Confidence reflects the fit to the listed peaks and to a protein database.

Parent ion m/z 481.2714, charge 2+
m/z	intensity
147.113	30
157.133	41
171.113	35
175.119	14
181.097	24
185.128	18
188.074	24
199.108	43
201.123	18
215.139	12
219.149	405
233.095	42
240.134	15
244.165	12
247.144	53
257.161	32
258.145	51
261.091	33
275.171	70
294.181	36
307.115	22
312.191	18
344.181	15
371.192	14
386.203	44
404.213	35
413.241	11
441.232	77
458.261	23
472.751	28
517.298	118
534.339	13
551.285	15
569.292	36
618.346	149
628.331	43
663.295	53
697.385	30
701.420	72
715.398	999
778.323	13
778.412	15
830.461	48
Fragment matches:
y1: 147.11
y2: 275.17
y3: 404.21
y4: 517.30
y5: 618.35
y6: 715.40
b2: 247.14
y2-18: 257.16
y2-17: 258.15
y3-18: 386.20
y6-18: 697.39
a2: 219.15
int(PT-28): 171.11
int(PT-18): 181.10
int(PT): 199.11
int(TL): 215.14
int(PTL-18): 294.18
int(PTL): 312.19
int(TLE): 344.18
int(LEQ): 371.19
int(PTLE): 441.23
int(PTLEQ): 569.29
Leading candidate: FVPTLEQK - firm
Cleavages seen: 6 of 7
Protein match: Neugrin (Ngrn, Q99KS2)
Species: Mus musculus

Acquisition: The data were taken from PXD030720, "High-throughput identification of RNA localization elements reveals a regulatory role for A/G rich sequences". The sample derives from Mus musculus. Sample conditions: material: RNA pull-down eluate from differentiated neuronal cell lysate; extract: desthiobiotinylated RNA affinity purification. Enzymatic digestion was performed using trypsin. Mass spectrometer used: Q Exactive HF. These are deconvoluted peaks, so an ion of higher charge, the precursor included, can appear at its 1+ m/z.